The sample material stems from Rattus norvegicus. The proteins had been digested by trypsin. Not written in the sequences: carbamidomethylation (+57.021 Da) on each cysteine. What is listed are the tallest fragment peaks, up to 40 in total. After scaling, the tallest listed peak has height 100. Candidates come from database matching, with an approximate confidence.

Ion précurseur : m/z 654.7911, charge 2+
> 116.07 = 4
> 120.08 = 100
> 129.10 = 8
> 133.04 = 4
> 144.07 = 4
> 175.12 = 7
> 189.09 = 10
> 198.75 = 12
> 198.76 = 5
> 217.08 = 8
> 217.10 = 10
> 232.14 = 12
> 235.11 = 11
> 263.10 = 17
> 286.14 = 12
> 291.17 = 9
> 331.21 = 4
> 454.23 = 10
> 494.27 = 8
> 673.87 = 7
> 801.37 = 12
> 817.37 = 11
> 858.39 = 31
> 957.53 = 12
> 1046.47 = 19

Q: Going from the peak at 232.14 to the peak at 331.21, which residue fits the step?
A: The spacing comes out at 99.07. That corresponds to valine (V), residue mass 99.07.

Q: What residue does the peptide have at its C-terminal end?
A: Arginine, i.e. R.

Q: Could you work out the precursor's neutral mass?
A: Evaluating 2 × (m/z − 1.00728) gives 1307.568 Da.

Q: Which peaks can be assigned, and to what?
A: Imm-F at 120.08 | Imm-C(cam) at 133.04 | y1 at 175.12 | internal-ST at 189.09 | y2 at 232.14 | a2 at 235.11 | b2 at 263.10 | y3 at 331.21 | y4 at 494.27 | y6 at 801.37 | y7 at 858.39 | y9 at 1046.47

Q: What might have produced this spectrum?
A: FDSTGFCYVGR
How sure: 99%
Also possible: -